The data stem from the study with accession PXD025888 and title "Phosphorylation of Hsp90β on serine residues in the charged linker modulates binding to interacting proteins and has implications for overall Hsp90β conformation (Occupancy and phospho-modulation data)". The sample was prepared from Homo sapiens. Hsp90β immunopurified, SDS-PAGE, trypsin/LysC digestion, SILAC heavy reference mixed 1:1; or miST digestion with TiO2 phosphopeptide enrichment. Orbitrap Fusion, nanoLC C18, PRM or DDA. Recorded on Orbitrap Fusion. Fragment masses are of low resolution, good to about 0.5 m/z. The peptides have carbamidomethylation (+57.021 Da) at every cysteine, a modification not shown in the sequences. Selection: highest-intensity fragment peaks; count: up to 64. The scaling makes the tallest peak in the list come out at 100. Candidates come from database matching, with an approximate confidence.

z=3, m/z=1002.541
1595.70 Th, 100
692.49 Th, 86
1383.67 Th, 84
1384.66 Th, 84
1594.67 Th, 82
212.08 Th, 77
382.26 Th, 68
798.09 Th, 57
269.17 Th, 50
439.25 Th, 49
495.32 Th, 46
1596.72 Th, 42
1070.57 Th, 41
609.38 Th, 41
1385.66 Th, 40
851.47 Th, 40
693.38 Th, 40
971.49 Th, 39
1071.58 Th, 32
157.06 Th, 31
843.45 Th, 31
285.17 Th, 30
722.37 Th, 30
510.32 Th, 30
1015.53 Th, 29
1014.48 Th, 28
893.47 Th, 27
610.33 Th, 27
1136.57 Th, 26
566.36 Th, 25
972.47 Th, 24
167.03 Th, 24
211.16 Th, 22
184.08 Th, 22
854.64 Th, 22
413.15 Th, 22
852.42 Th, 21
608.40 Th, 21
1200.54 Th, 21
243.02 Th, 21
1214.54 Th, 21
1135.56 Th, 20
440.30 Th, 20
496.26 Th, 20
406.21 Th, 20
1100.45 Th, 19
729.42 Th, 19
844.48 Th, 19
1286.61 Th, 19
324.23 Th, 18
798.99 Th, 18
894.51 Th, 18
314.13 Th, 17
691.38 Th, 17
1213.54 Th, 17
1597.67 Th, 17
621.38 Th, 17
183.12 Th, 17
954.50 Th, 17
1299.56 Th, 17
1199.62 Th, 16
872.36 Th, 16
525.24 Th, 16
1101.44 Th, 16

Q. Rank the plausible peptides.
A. GVQPLLDAVLEYLPNPSEVQNYAILNK(+8) - confident

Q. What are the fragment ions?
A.
1595.70  y14 isotope
692.49  y12++
1383.67  y12
1384.66  y12 isotope
1594.67  y14
382.26  y3
798.09  y14++
269.17  y2
495.32  y4
1070.57  y9
851.47  b16-H2O++
971.49  y8
1071.58  y9 isotope
157.06  b2
843.45  y7
285.17  b3
893.47  b9
566.36  y5
972.47  y8 isotope
854.64  y15++
608.40  b6
1135.56  b11
496.26  y4 isotope
729.42  y6
844.48  y7 isotope
1286.61  y11
894.51  b9 isotope
954.50  y8-NH3
1199.62  y10

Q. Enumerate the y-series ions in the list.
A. y2, y3, y4, y5, y6, y7, y8, y9, y10, y11, y12, y14 and y15.

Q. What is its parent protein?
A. Elongation factor G, mitochondrial (GFM1, Q96RP9), residues 305 to 331.